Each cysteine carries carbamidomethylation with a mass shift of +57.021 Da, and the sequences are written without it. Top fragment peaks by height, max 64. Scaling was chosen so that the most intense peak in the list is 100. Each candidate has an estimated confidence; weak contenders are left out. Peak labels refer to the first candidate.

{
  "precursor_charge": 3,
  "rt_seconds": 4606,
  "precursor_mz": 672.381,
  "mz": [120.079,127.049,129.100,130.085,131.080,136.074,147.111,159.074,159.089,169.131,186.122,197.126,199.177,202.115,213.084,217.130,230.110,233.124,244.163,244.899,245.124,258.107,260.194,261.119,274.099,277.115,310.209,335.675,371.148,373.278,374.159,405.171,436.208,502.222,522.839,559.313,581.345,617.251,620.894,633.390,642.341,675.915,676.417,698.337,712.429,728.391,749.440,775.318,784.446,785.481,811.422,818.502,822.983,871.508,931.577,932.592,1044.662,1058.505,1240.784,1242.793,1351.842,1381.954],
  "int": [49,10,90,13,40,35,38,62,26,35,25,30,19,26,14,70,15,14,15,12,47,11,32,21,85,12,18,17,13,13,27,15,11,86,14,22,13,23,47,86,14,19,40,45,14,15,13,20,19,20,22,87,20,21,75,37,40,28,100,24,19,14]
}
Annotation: imm. F 120.079, y1-H2O 129.100, y1-NH3 130.085, a2 131.080, imm. Y 136.074, y1 147.111, b2 159.074, int(PV-CO) 169.131, int(GK) 186.122, int(PV) 197.126, int(DP) 213.084, int(PF-CO) 217.130, int(EQ-CO) 230.110, int(PY-CO) 233.124, int(PF) 245.124, int(EQ) 258.107, y2 260.194, int(PY) 261.119, b3 274.099, int(FE) 277.115, int(PVI) 310.209, b4 371.148, y3 373.278, int(FEQ) 405.171, int(PFEQ) 502.222, y9++ 522.839, y11++ 620.894, y5 633.390, y12-NH3++ 676.417, y13++ 749.440, b7 775.318, y7 818.502, y14++ 822.983, y15++ 871.508, y8 931.577, y9 1044.662, y11 1240.784
Best match: TGDPFEQPVIIGKPYILK
Confidence: secure
Mods: none | Backbone bonds with an ion: 12 of 17 | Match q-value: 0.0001 | Observed mass: 2014.121 Da | Order not fixed by the main ion series: T1-G2, E6-Q7, P8-V9, G12-K13, P14-Y15

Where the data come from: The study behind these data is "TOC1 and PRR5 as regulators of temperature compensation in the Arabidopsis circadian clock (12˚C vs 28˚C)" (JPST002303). Source species: Arabidopsis thaliana. Proteins were proteolysed with trypsin. These are HCD spectra acquired on Orbitrap Exploris 480.